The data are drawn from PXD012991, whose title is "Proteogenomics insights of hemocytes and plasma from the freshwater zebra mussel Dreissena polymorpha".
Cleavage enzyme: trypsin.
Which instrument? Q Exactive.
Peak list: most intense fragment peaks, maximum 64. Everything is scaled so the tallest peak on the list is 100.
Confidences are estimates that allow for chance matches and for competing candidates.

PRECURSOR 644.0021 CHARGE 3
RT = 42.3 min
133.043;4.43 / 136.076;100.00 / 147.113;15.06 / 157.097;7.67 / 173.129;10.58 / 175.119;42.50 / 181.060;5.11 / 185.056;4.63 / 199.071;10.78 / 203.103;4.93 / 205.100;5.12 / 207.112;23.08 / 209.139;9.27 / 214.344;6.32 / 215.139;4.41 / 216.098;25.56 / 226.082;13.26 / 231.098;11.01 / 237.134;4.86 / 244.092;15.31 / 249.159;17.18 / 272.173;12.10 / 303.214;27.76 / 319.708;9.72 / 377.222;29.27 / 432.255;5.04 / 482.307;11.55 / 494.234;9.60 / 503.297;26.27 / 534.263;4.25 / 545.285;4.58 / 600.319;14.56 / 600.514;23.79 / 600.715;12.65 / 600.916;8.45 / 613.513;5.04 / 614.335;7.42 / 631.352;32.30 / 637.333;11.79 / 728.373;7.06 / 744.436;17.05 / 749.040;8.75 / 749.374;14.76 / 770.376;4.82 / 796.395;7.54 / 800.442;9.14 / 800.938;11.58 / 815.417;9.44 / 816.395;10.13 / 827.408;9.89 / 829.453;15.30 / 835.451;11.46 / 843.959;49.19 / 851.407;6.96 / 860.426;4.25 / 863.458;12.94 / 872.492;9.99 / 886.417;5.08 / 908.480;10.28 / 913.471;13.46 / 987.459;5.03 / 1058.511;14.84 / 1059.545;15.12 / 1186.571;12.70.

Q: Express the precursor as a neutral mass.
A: M = (m/z − 1.00728) × 3 = 1928.984 Da.

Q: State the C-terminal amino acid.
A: R = arginine.

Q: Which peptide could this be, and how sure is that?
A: NESSLRELEQLQAEKR
Conf.: 0.99

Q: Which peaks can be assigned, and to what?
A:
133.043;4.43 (unknown) / 136.076;100.00 (unknown) / 147.113;15.06 (unknown) / 157.097;7.67 (unknown) / 173.129;10.58 (unknown) / 175.119;42.50 (y1) / 181.060;5.11 (unknown) / 185.056;4.63 (unknown) / 199.071;10.78 (unknown) / 203.103;4.93 (unknown) / 205.100;5.12 (unknown) / 207.112;23.08 (unknown) / 209.139;9.27 (unknown) / 214.344;6.32 (unknown) / 215.139;4.41 (unknown) / 216.098;25.56 (a2) / 226.082;13.26 (b2-H2O) / 231.098;11.01 (unknown) / 237.134;4.86 (unknown) / 244.092;15.31 (b2) / 249.159;17.18 (unknown) / 272.173;12.10 (unknown) / 303.214;27.76 (y2) / 319.708;9.72 (unknown) / 377.222;29.27 (unknown) / 432.255;5.04 (y3) / 482.307;11.55 (unknown) / 494.234;9.60 (unknown) / 503.297;26.27 (y4) / 534.263;4.25 (unknown) / 545.285;4.58 (unknown) / 600.319;14.56 (unknown) / 600.514;23.79 (unknown) / 600.715;12.65 (unknown) / 600.916;8.45 (unknown) / 613.513;5.04 (unknown) / 614.335;7.42 (unknown) / 631.352;32.30 (y5) / 637.333;11.79 (unknown) / 728.373;7.06 (unknown) / 744.436;17.05 (y6) / 749.040;8.75 (unknown) / 749.374;14.76 (unknown) / 770.376;4.82 (unknown) / 796.395;7.54 (unknown) / 800.442;9.14 (y13²⁺) / 800.938;11.58 (y13²⁺ isotope) / 815.417;9.44 (unknown) / 816.395;10.13 (unknown) / 827.408;9.89 (unknown) / 829.453;15.30 (unknown) / 835.451;11.46 (y14-NH3²⁺) / 843.959;49.19 (y14²⁺) / 851.407;6.96 (unknown) / 860.426;4.25 (unknown) / 863.458;12.94 (unknown) / 872.492;9.99 (y7) / 886.417;5.08 (unknown) / 908.480;10.28 (y15²⁺) / 913.471;13.46 (unknown) / 987.459;5.03 (unknown) / 1058.511;14.84 (b9) / 1059.545;15.12 (unknown) / 1186.571;12.70 (b10).

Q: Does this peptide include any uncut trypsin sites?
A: The chain stayed uncut after R6 and K15, which makes 2.

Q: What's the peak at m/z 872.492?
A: Peak at m/z 872.492, assigned y7: the last 7 residues (QLQAEKR), charge 1+.

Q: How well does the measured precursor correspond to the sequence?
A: With a calculated m/z of 644.0045, the error comes to -3.7 ppm.